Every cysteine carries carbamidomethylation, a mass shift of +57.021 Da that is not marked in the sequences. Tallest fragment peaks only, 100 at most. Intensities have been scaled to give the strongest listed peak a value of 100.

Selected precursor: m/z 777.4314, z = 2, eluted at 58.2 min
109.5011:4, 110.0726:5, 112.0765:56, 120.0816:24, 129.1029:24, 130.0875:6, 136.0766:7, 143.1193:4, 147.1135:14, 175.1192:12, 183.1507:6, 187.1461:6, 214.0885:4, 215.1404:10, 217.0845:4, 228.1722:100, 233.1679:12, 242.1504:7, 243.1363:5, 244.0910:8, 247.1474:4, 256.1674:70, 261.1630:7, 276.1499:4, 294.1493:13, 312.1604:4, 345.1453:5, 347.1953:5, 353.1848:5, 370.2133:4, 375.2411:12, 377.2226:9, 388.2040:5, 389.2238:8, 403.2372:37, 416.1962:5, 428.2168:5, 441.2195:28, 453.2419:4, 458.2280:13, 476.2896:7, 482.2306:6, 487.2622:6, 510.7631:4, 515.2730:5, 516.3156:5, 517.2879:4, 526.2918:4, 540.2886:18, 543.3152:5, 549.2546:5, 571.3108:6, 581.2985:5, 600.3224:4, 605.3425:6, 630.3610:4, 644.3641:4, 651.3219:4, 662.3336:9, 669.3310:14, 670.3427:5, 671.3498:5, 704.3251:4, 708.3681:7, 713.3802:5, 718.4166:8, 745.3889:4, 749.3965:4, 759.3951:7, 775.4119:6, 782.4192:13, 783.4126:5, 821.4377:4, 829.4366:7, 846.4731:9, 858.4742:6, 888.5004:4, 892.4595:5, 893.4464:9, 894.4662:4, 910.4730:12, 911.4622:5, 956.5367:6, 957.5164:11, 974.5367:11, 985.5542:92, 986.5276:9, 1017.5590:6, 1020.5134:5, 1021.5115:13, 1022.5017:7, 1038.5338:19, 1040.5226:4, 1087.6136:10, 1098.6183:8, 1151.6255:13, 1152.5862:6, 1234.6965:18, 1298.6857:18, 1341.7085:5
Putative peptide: K[+27.9949]VFLQQLEVFM[+15.9949]K
Assignment confidence: probable
Alternatives: none
Modified residues: formylation on K1 and oxidation on M11
Formula: C73H116N16O19S
Monoisotopic mass: 1552.8323 Da
Error: +10.2 ppm
Bonds covered: 10 of 11
Source protein: Betaine--homocysteine S-methyltransferase 1 (BHMT, Q93088)
Residues: 139-150
Organism: Homo sapiens
Measured neutral mass: 1552.848 Da
Interpreted peaks:
m/z 120.0816: Imm-F
m/z 129.1029: a_1
m/z 130.0875: y_1-NH3
m/z 147.1135: y_1
m/z 215.1404: internal LE-CO
m/z 228.1722: a_2
m/z 233.1679: internal FL-CO
m/z 242.1504: internal LQ
m/z 243.1363: internal LE
m/z 247.1474: internal VF
m/z 256.1674: b_2
m/z 261.1630: internal FL
m/z 294.1493: y_2
m/z 370.2133: internal LQQ
m/z 375.2411: a_3
m/z 377.2226: y_3-CH4SO
m/z 403.2372: b_3
m/z 441.2195: y_3
m/z 476.2896: y_4-CH4SO
m/z 510.7631: y_8-H2O^2
m/z 516.3156: b_4
m/z 540.2886: y_4
m/z 651.3219: y_5-H2O
m/z 669.3310: y_5
m/z 718.4166: y_6-CH4SO
m/z 782.4192: y_6
m/z 846.4731: y_7-CH4SO
m/z 892.4595: y_7-H2O
m/z 893.4464: y_7-NH3
m/z 910.4730: y_7
m/z 974.5367: y_8-CH4SO
m/z 1020.5134: y_8-H2O
m/z 1021.5115: y_8-NH3
m/z 1038.5338: y_8
m/z 1087.6136: y_9-CH4SO
m/z 1151.6255: y_9
m/z 1234.6965: y_10-CH4SO
m/z 1298.6857: y_10

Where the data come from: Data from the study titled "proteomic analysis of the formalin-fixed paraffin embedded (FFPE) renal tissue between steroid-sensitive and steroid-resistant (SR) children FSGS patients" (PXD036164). Sample origin: Homo sapiens. Digestion protease: trypsin. Spectra from Q Exactive HF, fragmentation method HCD.